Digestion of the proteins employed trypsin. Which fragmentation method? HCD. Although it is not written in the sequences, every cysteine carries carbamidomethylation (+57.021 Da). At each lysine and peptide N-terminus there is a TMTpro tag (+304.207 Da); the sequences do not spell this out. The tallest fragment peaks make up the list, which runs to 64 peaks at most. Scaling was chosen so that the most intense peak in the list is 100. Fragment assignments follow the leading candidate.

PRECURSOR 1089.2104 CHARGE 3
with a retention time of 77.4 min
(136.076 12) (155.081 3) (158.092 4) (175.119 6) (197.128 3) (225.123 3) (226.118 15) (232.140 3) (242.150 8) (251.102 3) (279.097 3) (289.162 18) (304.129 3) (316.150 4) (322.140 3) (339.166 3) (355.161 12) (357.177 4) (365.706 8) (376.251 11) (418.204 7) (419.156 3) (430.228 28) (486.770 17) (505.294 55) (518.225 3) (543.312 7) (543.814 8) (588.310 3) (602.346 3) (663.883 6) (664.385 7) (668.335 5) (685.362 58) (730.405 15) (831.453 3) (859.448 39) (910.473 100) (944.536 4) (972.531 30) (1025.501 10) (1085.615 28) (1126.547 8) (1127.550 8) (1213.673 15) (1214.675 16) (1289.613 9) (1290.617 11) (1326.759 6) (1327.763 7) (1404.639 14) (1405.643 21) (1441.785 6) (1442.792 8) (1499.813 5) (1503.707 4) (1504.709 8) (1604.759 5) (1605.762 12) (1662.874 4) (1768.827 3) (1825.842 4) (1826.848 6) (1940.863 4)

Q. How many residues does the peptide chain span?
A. 27 residues in total.

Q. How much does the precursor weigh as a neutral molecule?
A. Computed: 3264.609 Da. Method: (m/z − 1.00728) × 3.

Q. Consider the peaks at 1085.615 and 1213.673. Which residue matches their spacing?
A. The observed gap, 128.058, agrees with the residue mass of glutamine (Q), 128.059.

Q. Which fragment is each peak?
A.
| m/z | ion |
|---|---|
| 175.12 | y1 +R |
| 232.14 | y2 +G |
| 289.16 | y3 +G |
| 418.20 | y4 +E |
| 588.31 | y6 +GL |
| 685.36 | y7 +P |
| 910.47 | y9 +PQ |
| 1025.50 | y10 +D |
| 1126.55 | y11 +T |
| 1289.61 | y12 +Y |
| 1404.64 | y13 +D |
| 1503.71 | y14 +V |
| 1604.76 | y15 +T |
| 376.25 | b1 +A |
| 505.29 | b2 +E |
| 602.35 | b3 +P |
| 730.41 | b4 +Q |
| 859.45 | b5 +E |
| 972.53 | b6 +L |
| 1085.62 | b7 +L |
| 1213.67 | b8 +Q |
| 1326.76 | b9 +L |
| 1441.79 | b10 +D |
| 158.09 | y1-NH3 |
| 668.34 | y7-NH3 |
| 831.45 | a5 |
| 944.54 | a6 |
| 155.08 | int(PG) |
| 226.12 | int(PQ) |
| 242.15 | int(LQ) |
| 251.10 | int(DY-CO) |
| 279.10 | int(DY) |
| 304.13 | int(GYT-H2O) |
| 316.15 | int(TVD) |
| 322.14 | int(GYT) |
| 355.16 | int(EPQ) |
| 357.18 | int(QLD) |
| 136.08 | imm. Y |
| 1127.55 | y11 isotope |
| 1214.68 | b8 isotope |
| 1290.62 | y12 isotope |
| 1327.76 | b9 isotope |
| 1405.64 | y13 isotope |
| 1442.79 | b10 isotope |

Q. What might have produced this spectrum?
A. AEPQELLQLDGYTVDYTDPQPGLEGGR (99%)

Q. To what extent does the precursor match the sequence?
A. The calculated m/z equals 1089.2110; accordingly, the error equals -0.5 ppm.

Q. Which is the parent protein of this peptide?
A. Calcium-dependent secretion activator 1 (Cadps, Q80TJ1), residues 562 to 588.